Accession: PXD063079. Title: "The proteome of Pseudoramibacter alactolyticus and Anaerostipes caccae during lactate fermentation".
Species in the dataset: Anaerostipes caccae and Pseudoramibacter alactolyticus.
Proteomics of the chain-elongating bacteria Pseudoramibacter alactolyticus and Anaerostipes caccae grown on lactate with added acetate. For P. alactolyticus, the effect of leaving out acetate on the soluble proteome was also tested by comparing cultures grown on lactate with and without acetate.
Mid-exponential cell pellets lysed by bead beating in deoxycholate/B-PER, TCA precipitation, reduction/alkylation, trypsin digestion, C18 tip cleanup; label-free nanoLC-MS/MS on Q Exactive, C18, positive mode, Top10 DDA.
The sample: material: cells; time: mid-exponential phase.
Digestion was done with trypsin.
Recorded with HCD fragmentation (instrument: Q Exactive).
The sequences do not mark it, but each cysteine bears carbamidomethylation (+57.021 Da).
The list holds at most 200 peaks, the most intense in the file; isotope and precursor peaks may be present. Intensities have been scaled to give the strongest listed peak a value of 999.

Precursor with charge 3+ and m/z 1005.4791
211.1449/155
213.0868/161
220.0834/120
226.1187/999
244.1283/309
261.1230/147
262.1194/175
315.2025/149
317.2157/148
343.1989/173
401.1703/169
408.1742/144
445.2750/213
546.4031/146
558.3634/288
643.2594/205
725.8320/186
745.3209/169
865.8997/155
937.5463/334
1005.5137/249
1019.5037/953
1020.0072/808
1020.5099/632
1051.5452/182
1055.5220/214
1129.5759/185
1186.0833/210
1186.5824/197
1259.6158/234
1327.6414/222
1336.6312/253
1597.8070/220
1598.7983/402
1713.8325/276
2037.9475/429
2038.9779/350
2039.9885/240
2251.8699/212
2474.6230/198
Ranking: not identified
Neutral mass: 3013.415 Da